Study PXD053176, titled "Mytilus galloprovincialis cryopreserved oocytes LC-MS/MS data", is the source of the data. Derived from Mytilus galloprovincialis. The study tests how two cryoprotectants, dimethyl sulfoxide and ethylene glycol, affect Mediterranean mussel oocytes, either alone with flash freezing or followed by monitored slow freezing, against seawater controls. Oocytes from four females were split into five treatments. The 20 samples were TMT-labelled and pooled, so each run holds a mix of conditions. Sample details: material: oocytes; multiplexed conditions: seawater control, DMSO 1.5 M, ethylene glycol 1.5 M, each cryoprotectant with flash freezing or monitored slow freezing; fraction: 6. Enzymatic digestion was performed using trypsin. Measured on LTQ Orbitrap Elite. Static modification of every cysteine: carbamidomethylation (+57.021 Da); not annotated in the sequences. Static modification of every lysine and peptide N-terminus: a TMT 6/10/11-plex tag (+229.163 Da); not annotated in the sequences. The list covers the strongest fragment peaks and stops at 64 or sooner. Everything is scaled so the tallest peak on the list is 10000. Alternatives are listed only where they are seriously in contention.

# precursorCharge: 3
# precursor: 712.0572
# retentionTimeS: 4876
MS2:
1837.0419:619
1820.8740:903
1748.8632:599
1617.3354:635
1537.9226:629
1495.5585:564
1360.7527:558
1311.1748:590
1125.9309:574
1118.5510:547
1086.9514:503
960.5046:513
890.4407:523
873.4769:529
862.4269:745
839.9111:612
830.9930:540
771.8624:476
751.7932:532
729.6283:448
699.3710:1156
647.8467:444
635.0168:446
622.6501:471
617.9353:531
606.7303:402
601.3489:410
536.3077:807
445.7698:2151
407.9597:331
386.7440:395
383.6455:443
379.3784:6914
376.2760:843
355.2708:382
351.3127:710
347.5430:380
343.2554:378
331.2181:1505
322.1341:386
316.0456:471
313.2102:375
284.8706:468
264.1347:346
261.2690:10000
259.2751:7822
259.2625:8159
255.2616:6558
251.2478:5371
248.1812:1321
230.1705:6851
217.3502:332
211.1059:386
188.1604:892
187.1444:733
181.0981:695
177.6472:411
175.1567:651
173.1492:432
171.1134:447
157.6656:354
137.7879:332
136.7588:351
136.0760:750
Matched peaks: cleaved tag (230.1705); b1 (331.2181); y3 (699.3710); y1 (376.2760); y2 (536.3077); imm. Y (136.0760); y4 (862.4269); y7 (1118.5510); b7++ (601.3489)
Best candidate: TVNKDGQAYYCK - fairly confident
Matched intensity: 16%
Bond coverage: 7 of 11
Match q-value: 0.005
Precursor neutral mass: 2133.150 Da
Order not fixed by the main ion series: V2-D5, G6-Q7